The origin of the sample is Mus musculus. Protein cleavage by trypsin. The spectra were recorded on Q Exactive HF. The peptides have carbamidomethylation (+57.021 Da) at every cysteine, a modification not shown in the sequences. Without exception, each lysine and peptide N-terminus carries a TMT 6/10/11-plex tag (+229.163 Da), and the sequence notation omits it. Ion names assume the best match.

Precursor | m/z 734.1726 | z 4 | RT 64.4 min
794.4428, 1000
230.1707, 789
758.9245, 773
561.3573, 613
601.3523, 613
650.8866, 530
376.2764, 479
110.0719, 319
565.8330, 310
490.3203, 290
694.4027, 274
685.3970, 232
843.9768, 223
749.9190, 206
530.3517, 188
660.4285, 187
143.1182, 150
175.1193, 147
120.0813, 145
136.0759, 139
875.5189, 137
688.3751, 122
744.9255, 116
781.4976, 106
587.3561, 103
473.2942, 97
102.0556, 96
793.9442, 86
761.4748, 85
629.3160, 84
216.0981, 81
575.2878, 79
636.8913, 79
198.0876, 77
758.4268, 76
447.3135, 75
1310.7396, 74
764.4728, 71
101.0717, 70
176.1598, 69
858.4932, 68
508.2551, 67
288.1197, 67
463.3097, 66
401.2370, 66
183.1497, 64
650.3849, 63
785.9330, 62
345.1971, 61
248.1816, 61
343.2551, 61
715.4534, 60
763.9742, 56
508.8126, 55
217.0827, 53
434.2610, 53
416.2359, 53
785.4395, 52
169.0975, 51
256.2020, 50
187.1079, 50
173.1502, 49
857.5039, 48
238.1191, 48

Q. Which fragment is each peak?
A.
101.0717	Imm-Q
102.0556	Imm-E
169.0975	internal VS-H2O
187.1079	internal VS
198.0876	internal NT-H2O
216.0981	internal NT
217.0827	internal SE
230.1707	tag ion
288.1197	internal SEA
376.2764	y1
473.2942	b4++
490.3203	y2
508.8126	b5++
561.3573	y3
565.8330	b6++
601.3523	b7++
650.8866	b8++
660.4285	y4
685.3970	b9-H2O++
694.4027	b9++
749.9190	b10-H2O++
758.9245	b10++
761.4748	y5
785.4395	b11-H2O++
785.9330	b11-NH3++
794.4428	b11++
843.9768	b12++
857.5039	y6-H2O
858.4932	y6-NH3
875.5189	y6

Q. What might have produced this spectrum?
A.
1) TKEQANAVSEAVVSSVNTVANK (confidence 0.99)

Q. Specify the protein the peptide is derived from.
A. Gamma-synuclein (Sncg, Q9Z0F7), residues 59 to 80.